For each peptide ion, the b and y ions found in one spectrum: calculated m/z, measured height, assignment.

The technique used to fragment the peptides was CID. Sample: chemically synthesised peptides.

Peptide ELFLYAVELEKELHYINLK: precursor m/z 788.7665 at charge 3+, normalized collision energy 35
243.134 1 b2
244.166 1 y4²⁺
260.197 1 y2
374.240 1 y3
390.202 3 b3
394.227 3 y6²⁺
450.769 2 y7²⁺
487.324 2 y4
503.286 1 b4
515.290 2 y8²⁺
579.338 5 y9²⁺
643.859 2 y10²⁺
650.387 7 y5
666.350 1 b5
668.363 1 b11²⁺
700.401 6 y11²⁺
732.885 1 b12²⁺
737.387 1 b6
764.922 17 y12²⁺
787.446 1 y6
789.427 1 b13²⁺
814.456 23 y13²⁺
836.455 1 b7
849.975 68 y14²⁺
857.956 3 b14²⁺
900.530 2 y7
931.507 100 y15²⁺
939.488 1 b15²⁺
965.498 1 b8
996.030 1 b16²⁺
1029.573 2 y8
1053.051 2 b17²⁺
1078.582 1 b9
1118.125 1 y18²⁺
1157.668 1 y9
1207.625 1 b10
1286.710 1 y10
1335.719 1 b11
1399.794 1 y11
1464.762 1 b12
1528.837 1 y12
1577.846 1 b13
1714.905 1 b14

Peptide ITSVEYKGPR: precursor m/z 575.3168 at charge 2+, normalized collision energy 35
175.119 2 y1
215.139 10 b2
272.172 5 y2
302.171 1 b3
310.679 1 y5²⁺
329.193 37 y3
375.201 2 y6²⁺
401.239 3 b4
411.224 1 b7²⁺
424.735 9 y7²⁺
457.288 17 y4
468.251 100 y8²⁺
518.775 81 y9²⁺
530.282 8 b5
620.352 42 y5
693.345 4 b6
749.394 52 y6
821.440 5 b7
848.462 15 y7
878.462 3 b8
935.495 59 y8
975.515 1 b9
1036.542 7 y9

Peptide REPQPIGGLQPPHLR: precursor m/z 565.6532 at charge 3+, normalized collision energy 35
175.119 3 y1
192.106 1 b3²⁺
213.135 1 y3²⁺
256.135 2 b4²⁺
261.661 3 y4²⁺
286.151 2 b2
288.203 4 y2
304.661 5 b5²⁺
310.187 25 y5²⁺
361.203 4 b6²⁺
374.217 2 y6²⁺
383.204 2 b3
389.714 2 b7²⁺
418.225 16 b8²⁺
425.262 3 y3
430.759 1 y7²⁺
459.269 6 y8²⁺
474.767 38 b9²⁺
487.780 7 y9²⁺
511.262 32 b4
522.315 15 y4
538.796 36 b10²⁺
544.322 8 y10²⁺
587.322 2 b11²⁺
592.849 8 y11²⁺
608.315 2 b5
619.367 100 y5
635.849 1 b12²⁺
656.878 1 y12²⁺
704.378 5 b13²⁺
705.404 4 y13²⁺
721.399 16 b6
747.426 24 y6
760.920 5 b14²⁺
769.926 1 y14²⁺
778.421 7 b7
835.442 17 b8
860.510 2 y7
917.532 2 y8
948.526 8 b9
974.553 13 y9
1076.585 12 b10
1087.637 1 y10
1184.690 1 y11

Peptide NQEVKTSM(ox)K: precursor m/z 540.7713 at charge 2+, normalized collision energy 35
243.109 48 b2
294.148 8 y2
300.161 1 b5²⁺
305.665 2 y5²⁺
355.199 16 y6²⁺
372.151 62 b3
381.180 20 y3
394.201 4 b7²⁺
419.721 7 y7²⁺
467.719 8 b8²⁺
471.220 31 b4
482.228 64 y4
483.750 32 y8²⁺
599.315 3 b5
610.323 55 y5
700.362 12 b6
709.391 71 y6
787.394 6 b7
838.434 100 y7
934.430 17 b8
966.492 1 y8

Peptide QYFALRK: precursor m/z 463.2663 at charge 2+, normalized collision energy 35
147.113 12 y1
244.171 4 y4²⁺
292.129 22 b2
303.214 16 y2
317.705 8 y5²⁺
390.214 56 b6²⁺
399.237 11 y6²⁺
416.298 9 y3
439.198 13 b3
487.335 32 y4
510.235 2 b4
623.319 1 b5
634.404 100 y5
779.420 16 b6
797.467 16 y6

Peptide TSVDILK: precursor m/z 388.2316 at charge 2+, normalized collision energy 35
147.113 9 y1
189.087 32 b2
260.197 6 y2
288.155 3 b3
294.192 2 y5²⁺
337.708 13 y6²⁺
373.281 9 y3
403.182 4 b4
488.308 39 y4
516.266 2 b5
587.376 100 y5
629.350 7 b6
674.408 17 y6

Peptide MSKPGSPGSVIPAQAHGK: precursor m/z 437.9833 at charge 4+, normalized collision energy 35
147.113 1 y1
171.100 1 y3²⁺
204.134 1 y2
204.447 1 y6³⁺
206.619 1 y4²⁺
219.080 1 b2
236.798 1 y7³⁺
251.128 1 b5²⁺
270.648 1 y5²⁺
274.492 1 y8³⁺
294.644 2 b6²⁺
306.167 1 y6²⁺
336.526 1 y10³⁺
341.193 2 y3
343.171 3 b7²⁺
347.175 3 b3
354.693 65 y7²⁺
355.533 6 y11³⁺
371.681 2 b8²⁺
387.884 55 y12³⁺
411.235 10 y8²⁺
412.230 3 y4
415.197 2 b9²⁺
416.895 2 y13³⁺
444.228 1 b4
460.769 2 y9²⁺
464.731 9 b10²⁺
468.253 3 y15³⁺
501.249 1 b5
504.285 3 y10²⁺
510.951 8 y16³⁺
515.933 1 b16³⁺
521.273 5 b11²⁺
532.796 9 y11²⁺
540.289 100 y5
569.800 1 b12²⁺
581.322 12 y12²⁺
588.281 10 b6
605.318 1 b13²⁺
611.326 2 y6
624.838 1 y13²⁺
653.349 1 y14²⁺
669.348 1 b14²⁺
685.334 1 b7
701.875 17 y15²⁺
708.379 28 y7
742.355 1 b8
773.396 1 b16²⁺
809.439 1 y17²⁺
821.463 1 y8
829.387 1 b9
928.456 1 b10
1161.637 1 y12

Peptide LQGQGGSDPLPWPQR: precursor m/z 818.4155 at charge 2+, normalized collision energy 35
242.150 2 b2
299.171 1 b3
303.178 1 y2
400.230 54 y3
427.230 4 b4
447.253 1 y7²⁺
484.251 3 b5
504.767 1 y8²⁺
541.273 1 b6
548.283 1 y9²⁺
586.310 6 y4
605.304 1 y11²⁺
628.305 2 b7
669.333 5 y12²⁺
683.362 100 y5
697.844 23 y13²⁺
743.332 41 b8
761.873 5 y14²⁺
796.446 23 y6
840.385 2 b9
893.499 76 y7
953.469 49 b10
1008.526 11 y8
1050.521 3 b11
1095.558 7 y9
1152.580 5 y10
1209.601 18 y11
1236.601 55 b12
1333.654 2 b13
1337.660 1 y12
1394.681 14 y13
1461.712 8 b14

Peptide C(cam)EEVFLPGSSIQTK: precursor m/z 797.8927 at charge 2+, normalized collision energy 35
248.160 1 y2
290.081 2 b2
376.219 2 y3
409.224 1 y8²⁺
419.123 9 b3
465.766 1 y9²⁺
489.303 1 y4
518.192 10 b4
539.301 1 y10²⁺
576.335 3 y5
653.356 1 y12²⁺
663.367 2 y6
665.260 13 b5
717.877 1 y13²⁺
720.389 2 y7
778.344 54 b6
817.441 100 y8
875.397 1 b7
930.525 24 y9
932.418 1 b8
1019.450 2 b9
1077.594 28 y10
1106.482 1 b10
1176.662 5 y11
1219.566 1 b11
1305.705 3 y12
1347.625 1 b12
1448.673 1 b13

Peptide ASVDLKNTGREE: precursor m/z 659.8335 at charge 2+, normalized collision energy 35
258.145 1 b3
277.103 1 y2
353.162 1 y6²⁺
373.172 18 b4
415.224 2 b8²⁺
417.209 6 y7²⁺
433.204 5 y3
473.751 37 y8²⁺
486.256 14 b5
490.226 18 y4
521.786 15 b10²⁺
531.265 26 y9²⁺
580.799 26 y10²⁺
586.307 26 b11²⁺
591.273 29 y5
614.351 5 b6
624.315 16 y11²⁺
705.316 100 y6
728.394 9 b7
829.441 5 b8
833.411 58 y7
886.463 1 b9
946.495 36 y8
1042.564 3 b10
1061.522 12 y9
1160.591 1 y10
1171.607 1 b11
1247.623 1 y11

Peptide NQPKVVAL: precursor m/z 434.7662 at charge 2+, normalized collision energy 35
132.102 9 y1
203.139 8 y2
243.109 42 b2
265.189 1 y5²⁺
284.166 1 b5²⁺
302.207 1 y3
333.700 2 b6²⁺
340.162 1 b3
369.219 20 b7²⁺
377.745 6 y7²⁺
401.276 1 y4
468.257 1 b4
529.371 1 y5
567.325 2 b5
626.424 100 y6
666.393 12 b6
737.430 17 b7
754.482 1 y7

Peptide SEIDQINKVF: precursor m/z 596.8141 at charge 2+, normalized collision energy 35
166.086 1 y1
217.082 3 b2
265.155 7 y2
330.166 3 b3
393.250 4 y3
432.235 7 y7²⁺
445.193 3 b4
464.740 40 b8²⁺
488.777 4 y8²⁺
507.293 13 y4
514.275 100 b9²⁺
553.298 3 y9²⁺
573.251 15 b5
620.377 3 y5
686.336 10 b6
748.435 3 y6
800.378 6 b7
863.462 6 y7
928.473 38 b8
976.546 2 y8
1027.542 73 b9

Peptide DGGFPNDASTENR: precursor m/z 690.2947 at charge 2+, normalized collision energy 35
230.077 10 b3
289.162 3 y2
339.164 1 y6²⁺
377.146 19 b4
418.204 3 y3
453.699 1 y8²⁺
474.198 4 b5
502.226 37 y9²⁺
519.252 7 y4
588.241 3 b6
604.271 6 y11²⁺
606.284 14 y5
632.781 3 y12²⁺
677.321 7 y6
703.268 3 b7
774.305 5 b8
792.348 6 y7
861.337 3 b9
906.391 4 y8
962.385 1 b10
1003.444 100 y9
1091.428 3 b11
1150.512 1 y10
1205.471 1 b12

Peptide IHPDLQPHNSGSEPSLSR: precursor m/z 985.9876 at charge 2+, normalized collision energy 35
348.203 1 b3
375.235 1 y3
460.228 1 y9²⁺
462.267 1 y4
463.230 2 b4
517.249 1 y10²⁺
559.320 15 y5
570.283 1 b10²⁺
576.314 2 b5
634.305 4 y12²⁺
642.310 1 b12²⁺
688.362 3 y6
704.373 16 b6
754.876 8 y14²⁺
755.358 8 b14²⁺
775.394 2 y7
801.425 1 b7
812.390 2 y15²⁺
832.416 3 y8
860.916 100 y16²⁺
919.448 4 y9
929.446 5 y17²⁺
938.484 3 b8
1033.491 5 y10
1052.527 2 b9
1139.559 1 b10
1170.550 2 y11
1196.581 1 b11
1267.603 45 y12
1283.613 1 b12
1395.661 3 y13
1412.655 6 b13
1508.745 4 y14
1509.708 4 b14
1596.740 1 b15
1623.772 1 y15
1709.824 1 b16
1720.825 7 y16
1796.856 1 b17